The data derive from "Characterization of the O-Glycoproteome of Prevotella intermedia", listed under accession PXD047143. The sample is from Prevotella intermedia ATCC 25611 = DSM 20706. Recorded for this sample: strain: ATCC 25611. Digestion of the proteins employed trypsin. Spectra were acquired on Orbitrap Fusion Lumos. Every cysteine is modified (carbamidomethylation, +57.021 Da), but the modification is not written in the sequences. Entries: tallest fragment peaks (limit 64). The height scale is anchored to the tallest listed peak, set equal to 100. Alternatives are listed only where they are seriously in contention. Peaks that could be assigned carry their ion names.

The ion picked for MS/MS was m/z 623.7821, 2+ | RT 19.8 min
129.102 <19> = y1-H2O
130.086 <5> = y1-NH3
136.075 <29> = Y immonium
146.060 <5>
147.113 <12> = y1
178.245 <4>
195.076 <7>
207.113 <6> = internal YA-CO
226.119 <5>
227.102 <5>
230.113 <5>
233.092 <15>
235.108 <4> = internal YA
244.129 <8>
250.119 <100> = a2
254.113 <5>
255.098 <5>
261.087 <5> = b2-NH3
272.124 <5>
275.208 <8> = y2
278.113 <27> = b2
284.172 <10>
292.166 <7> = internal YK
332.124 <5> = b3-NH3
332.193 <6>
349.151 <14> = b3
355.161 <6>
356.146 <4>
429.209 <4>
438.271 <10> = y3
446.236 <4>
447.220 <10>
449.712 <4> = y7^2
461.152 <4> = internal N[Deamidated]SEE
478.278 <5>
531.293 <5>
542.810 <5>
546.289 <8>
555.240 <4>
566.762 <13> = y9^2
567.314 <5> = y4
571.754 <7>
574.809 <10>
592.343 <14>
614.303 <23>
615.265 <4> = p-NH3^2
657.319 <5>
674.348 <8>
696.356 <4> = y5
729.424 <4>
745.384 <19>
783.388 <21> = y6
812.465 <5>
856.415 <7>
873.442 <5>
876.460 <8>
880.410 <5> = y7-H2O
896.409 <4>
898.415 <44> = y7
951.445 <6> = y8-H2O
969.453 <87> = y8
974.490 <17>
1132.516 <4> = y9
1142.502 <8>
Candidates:
1. NYAN[Deamidated]SEEYKK: 0.99
Modified residues: deamidation on N4
Elemental formula: C54H79N13O21
Calculated mass: 1245.5513 Da
Precursor error: -1.4 ppm
Bond coverage: 9 of 9